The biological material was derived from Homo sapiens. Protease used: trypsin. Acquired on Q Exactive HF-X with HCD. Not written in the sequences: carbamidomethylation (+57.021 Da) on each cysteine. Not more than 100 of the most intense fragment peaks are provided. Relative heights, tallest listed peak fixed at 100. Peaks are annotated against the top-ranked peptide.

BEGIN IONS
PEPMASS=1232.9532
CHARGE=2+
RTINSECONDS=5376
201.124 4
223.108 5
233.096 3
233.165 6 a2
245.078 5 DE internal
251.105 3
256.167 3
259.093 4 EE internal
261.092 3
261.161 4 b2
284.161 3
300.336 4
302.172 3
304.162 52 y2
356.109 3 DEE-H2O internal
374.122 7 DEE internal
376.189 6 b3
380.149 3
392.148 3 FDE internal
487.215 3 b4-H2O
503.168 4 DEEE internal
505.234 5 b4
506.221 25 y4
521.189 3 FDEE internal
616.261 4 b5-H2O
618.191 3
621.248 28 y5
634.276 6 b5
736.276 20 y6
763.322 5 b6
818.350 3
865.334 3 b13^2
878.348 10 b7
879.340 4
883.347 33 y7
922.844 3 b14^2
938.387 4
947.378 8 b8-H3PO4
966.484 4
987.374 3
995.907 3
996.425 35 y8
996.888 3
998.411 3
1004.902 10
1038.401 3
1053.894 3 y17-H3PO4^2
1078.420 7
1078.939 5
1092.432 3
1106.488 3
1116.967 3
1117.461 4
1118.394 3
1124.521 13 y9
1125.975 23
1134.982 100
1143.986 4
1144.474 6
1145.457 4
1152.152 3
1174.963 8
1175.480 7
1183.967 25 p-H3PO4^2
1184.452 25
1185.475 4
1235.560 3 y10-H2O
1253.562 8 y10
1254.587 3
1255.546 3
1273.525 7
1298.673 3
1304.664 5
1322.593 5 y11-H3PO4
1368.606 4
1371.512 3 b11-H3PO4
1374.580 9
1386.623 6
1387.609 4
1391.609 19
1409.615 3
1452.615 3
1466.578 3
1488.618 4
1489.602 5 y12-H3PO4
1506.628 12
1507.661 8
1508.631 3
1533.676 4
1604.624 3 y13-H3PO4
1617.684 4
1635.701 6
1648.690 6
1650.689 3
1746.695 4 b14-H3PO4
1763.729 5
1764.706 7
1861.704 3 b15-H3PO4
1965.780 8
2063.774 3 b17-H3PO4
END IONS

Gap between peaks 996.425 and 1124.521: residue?
The observed gap, 128.096, agrees with the residue mass of lysine (K), 128.095.

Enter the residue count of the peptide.
It has 19 residues.

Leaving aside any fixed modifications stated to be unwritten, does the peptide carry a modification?
Yes, as follows: phosphorylation on S8 and phosphorylation on S9.

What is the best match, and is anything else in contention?
LFDEEEDS(ph)S(ph)EKLFDDSDER
Posterior probability: 0.99